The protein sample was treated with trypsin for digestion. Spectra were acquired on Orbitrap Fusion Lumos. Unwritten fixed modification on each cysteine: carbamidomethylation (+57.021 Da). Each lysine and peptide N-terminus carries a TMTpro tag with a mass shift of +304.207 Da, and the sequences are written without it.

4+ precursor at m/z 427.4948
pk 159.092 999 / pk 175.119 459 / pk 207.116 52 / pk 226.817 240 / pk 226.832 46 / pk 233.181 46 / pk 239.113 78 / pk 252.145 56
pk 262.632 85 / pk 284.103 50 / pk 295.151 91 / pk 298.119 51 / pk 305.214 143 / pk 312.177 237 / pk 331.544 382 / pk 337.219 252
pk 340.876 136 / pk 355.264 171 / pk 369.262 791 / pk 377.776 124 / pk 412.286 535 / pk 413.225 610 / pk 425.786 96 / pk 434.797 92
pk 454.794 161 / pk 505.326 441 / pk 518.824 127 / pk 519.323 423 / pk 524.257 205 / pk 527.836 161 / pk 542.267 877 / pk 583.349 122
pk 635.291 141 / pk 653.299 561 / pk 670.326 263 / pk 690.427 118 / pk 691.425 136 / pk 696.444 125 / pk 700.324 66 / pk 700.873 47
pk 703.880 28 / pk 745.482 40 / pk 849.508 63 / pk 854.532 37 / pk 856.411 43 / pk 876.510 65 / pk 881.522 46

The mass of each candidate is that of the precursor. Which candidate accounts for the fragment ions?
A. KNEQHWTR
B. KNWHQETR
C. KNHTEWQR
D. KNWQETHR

D

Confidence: 99%
Labelled peaks:
- y1, 175.119
- y2, 312.177
- y3, 413.225
- y3++, 207.116
- y4, 542.267
- y5, 670.326
- y6, 856.411
- b1++, 369.262
- b3++, 519.323
- b4++, 583.349
- y2-NH3, 295.151
- y4-H2O, 524.257
- y4-H2O++, 262.632
- y5-NH3, 653.299
- int TH, 239.113
- Imm-W, 159.092
- tag ion, 305.214